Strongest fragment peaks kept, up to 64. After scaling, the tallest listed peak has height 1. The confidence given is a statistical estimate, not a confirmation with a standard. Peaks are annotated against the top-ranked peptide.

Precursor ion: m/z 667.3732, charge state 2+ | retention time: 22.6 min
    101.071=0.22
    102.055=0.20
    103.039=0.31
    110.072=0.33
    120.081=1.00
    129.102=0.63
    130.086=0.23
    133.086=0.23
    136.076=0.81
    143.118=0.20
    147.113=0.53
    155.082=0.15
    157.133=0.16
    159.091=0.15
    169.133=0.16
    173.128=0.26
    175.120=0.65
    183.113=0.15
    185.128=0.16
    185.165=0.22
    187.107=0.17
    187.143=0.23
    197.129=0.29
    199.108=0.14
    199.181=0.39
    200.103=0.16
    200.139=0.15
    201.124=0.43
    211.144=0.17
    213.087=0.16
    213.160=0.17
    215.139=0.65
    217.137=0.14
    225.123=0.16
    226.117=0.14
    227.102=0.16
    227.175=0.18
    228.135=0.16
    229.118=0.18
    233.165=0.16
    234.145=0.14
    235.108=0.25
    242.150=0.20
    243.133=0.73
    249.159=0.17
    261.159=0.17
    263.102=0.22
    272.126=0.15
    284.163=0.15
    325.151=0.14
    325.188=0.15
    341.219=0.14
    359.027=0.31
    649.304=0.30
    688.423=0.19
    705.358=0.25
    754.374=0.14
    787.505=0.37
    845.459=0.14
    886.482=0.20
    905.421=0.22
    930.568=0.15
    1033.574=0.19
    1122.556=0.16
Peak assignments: 147.113 y1 +K | 705.358 y6 | 201.124 b2 +IS | 129.102 y1-18 | 130.086 y1-17 | 200.139 y2-18 | 183.113 b2-18 | 284.163 b3-18 | 173.128 a2 | 102.055 E immonium
Leading candidate: ISTTLINLMEAK (good, 90%)
Mods: none
Chemical formula: C58H104N14O19S
Protein's organism: Vibrio cholerae
Observed mass: 1332.732 Da

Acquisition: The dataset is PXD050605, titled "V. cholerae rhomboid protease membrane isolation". The analysed material came from Vibrio cholerae O1 biovar El Tor str. N16961. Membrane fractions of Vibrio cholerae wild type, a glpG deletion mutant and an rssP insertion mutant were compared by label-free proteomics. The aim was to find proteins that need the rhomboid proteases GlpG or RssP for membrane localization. Sample details: strain: N16961; material: membrane fraction; fraction: gel band 10. The protein sample was treated with trypsin for digestion. Spectra were acquired on Orbitrap Fusion Lumos.